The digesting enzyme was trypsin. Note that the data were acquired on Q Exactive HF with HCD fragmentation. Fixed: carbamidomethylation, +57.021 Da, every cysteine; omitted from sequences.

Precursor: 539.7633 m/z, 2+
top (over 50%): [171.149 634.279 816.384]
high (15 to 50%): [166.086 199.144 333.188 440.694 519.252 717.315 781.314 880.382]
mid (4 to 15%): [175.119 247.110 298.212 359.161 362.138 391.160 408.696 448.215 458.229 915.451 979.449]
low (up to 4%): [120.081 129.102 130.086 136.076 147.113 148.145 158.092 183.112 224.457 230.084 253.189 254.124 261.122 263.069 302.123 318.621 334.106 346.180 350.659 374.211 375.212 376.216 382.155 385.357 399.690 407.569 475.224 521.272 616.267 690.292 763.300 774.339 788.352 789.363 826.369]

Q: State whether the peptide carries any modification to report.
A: Yes, list oxidation on M4.

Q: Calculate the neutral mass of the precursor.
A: The m/z less the proton mass (1.00728), all multiplied by 2, is 1077.512 Da.

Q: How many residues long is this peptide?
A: Peptide length = 10 residues.

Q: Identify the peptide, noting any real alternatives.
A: {"VVVM[Oxidation]DADGTR": "99%"}

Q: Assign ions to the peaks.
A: y1-NH3 = 158.092, a2 = 171.149, y1 = 175.119, b2 = 199.144, int(VM[Oxidation]) = 247.110, int(M[Oxidation]D) = 263.069, b3 = 298.212, y3 = 333.188, int(M[Oxidation]DA) = 334.106, int(VVM[Oxidation]) = 346.180, y7-CH4SO 2+ = 359.161, int(VM[Oxidation]D) = 362.138, y7-H2O 2+ = 382.155, y7 2+ = 391.160, y8-CH4SO 2+ = 408.696, y8 2+ = 440.694, y4 = 448.215, y5 = 519.252, y6-H2O = 616.267, y6 = 634.279, y7-CH4SO = 717.315, y7-H2O = 763.300, y7 = 781.314, y8-CH4SO = 816.384, y8 = 880.382, y9-CH4SO = 915.451, y9 = 979.449

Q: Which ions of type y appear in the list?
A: y1, y3, y4, y5, y6, y7, y8 and y9.

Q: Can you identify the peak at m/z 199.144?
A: Ion: b2. m/z: 199.144. Corresponds to the first 2 residues (VV), charge 1+.

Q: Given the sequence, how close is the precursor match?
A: A theoretical m/z of 539.7635 puts the error at -0.4 ppm.